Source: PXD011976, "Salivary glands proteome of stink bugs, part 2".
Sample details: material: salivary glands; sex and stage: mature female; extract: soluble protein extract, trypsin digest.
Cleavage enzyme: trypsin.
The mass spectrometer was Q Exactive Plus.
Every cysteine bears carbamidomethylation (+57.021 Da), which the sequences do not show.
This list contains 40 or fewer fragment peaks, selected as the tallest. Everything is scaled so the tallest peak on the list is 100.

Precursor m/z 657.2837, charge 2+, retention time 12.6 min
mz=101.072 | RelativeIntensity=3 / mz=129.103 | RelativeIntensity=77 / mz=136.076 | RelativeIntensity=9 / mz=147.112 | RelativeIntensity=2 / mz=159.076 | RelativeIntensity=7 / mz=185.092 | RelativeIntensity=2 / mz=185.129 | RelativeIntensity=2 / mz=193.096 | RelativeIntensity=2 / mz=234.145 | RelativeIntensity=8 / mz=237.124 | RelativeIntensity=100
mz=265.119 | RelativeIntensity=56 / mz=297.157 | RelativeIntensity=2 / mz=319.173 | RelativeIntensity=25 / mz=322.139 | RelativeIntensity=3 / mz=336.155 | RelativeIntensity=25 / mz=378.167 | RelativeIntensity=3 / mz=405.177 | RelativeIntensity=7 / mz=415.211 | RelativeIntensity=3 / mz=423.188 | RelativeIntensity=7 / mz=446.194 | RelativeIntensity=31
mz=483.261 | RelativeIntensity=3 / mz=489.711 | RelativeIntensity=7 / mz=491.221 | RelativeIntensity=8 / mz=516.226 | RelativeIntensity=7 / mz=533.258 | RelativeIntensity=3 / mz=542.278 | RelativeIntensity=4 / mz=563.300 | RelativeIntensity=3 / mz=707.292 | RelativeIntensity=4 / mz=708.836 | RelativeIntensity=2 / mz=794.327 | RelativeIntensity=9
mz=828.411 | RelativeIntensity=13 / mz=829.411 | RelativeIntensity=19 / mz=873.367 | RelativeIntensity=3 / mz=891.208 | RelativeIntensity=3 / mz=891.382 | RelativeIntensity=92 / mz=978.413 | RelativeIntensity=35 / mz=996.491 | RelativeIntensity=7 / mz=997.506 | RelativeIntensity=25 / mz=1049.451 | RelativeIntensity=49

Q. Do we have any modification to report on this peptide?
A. None to report.

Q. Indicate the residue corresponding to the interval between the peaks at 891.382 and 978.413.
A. Spacing 87.031 -> serine (S), residue mass 87.032.

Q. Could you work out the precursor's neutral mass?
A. M = (m/z − 1.00728) × 2 = 1312.553 Da.

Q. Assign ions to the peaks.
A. 319.173 = y3 +SRG, 491.221 = y5 +GD, 707.292 = y7 +SE, 794.327 = y8 +S, 891.382 = y9 +P, 446.194 = y9++, 978.413 = y10 +S, 489.711 = y10++, 1049.451 = y11 +A, 265.119 = b2 +TY, 336.155 = b3 +A, 423.188 = b4 +S, 873.367 = y9-H2O, 516.226 = y11-H2O++, 405.177 = b4-H2O, 237.124 = a2, 159.076 = internal-AS, 185.092 = internal-SP, 322.139 = internal-YAS, 136.076 = imm(Y)

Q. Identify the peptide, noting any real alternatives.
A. TYASPSSEGDSRG (near certain, 99%)